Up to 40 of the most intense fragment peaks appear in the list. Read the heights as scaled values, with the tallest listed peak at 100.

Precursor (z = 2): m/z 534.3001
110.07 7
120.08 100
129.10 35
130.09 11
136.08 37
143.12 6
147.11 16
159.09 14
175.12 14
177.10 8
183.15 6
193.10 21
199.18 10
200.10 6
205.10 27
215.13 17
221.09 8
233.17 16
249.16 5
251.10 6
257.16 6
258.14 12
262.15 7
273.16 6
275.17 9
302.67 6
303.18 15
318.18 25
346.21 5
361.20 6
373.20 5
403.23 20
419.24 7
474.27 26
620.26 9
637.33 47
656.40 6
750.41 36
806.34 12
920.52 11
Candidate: FGIIYAGAQK
Confidence in the match: confident, 99%
Close rivals: none
Modified residues: none
Calculated monoisotopic mass: 1066.5811 Da
Share of listed intensity explained: 68%
Backbone bonds with an ion: 9 of 9
Protein match: Phosphoserine aminotransferase (LOC100842280, I1H9J2)
Location: 245-254
Observed mass: 1066.586 Da
Labelled peaks:
imm F	120.08
y6	637.33
imm Y	136.08
y7	750.41
y1-H2O	129.10
b2	205.10
y5	474.27
b3	318.18
y4	403.23
y1	147.11
y2-NH3	258.14
y1-NH3	130.09
y9	920.52
y2	275.17
a2	177.10
y2-H2O	257.16
internal AQ	200.10
y3	346.21

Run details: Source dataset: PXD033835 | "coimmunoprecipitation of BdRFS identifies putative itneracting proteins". Species sampled: Brachypodium distachyon. Conditions of this sample: material: leaf; health: healthy; extract: co-immunoprecipitation eluate, in-gel trypsin digest. enzyme=trypsin. Acquired on Q Exactive HF with HCD.